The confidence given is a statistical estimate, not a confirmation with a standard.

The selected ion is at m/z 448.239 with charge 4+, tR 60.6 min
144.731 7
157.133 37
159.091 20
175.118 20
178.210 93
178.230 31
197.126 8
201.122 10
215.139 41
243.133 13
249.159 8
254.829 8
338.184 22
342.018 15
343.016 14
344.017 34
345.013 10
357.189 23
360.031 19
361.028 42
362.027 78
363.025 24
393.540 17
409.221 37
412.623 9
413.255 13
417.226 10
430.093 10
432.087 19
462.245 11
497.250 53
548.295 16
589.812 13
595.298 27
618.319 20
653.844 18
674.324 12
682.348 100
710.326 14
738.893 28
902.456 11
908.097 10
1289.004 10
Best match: ALELGAK[GG]YRPDWTR 0.99
Formula: C80H124N24O23
Calculated monoisotopic mass: 1788.9271 Da
Intensity explained: 32%
Bond coverage: 8 of 13
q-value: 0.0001
Taxon: Homo sapiens
Fragment ions:
144.731 7 ?
157.133 37 a(2)
159.091 20 imm. W
175.118 20 y(1)
178.210 93 ?
178.230 31 ?
197.126 8 ?
201.122 10 ?
215.139 41 ?
243.133 13 ?
249.159 8 ?
254.829 8 ?
338.184 22 ?
342.018 15 ?
343.016 14 ?
344.017 34 ?
345.013 10 ?
357.189 23 ?
360.031 19 ?
361.028 42 ?
362.027 78 ?
363.025 24 ?
393.540 17 ?
409.221 37 ?
412.623 9 ?
413.255 13 ?
417.226 10 internal YRP
430.093 10 ?
432.087 19 ?
462.245 11 y(3)
497.250 53 y(7)++
548.295 16 ?
589.812 13 ?
595.298 27 ?
618.319 20 y(8)++
653.844 18 y(9)++
674.324 12 y(5)
682.348 100 y(10)++
710.326 14 ?
738.893 28 y(11)++
902.456 11 ?
908.097 10 ?
1289.004 10 ?

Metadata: Sample: Homo sapiens. The sample: strain: HEK293T; material: cells; genotype: mysterin RING finger mutant (H4014N) overexpression; extract: K-ε-GG ubiquitin remnant peptide enrichment. Proteins were subjected to digestion with trypsin. The measurements used Orbitrap Fusion Lumos as the mass spectrometer and HCD for fragmentation.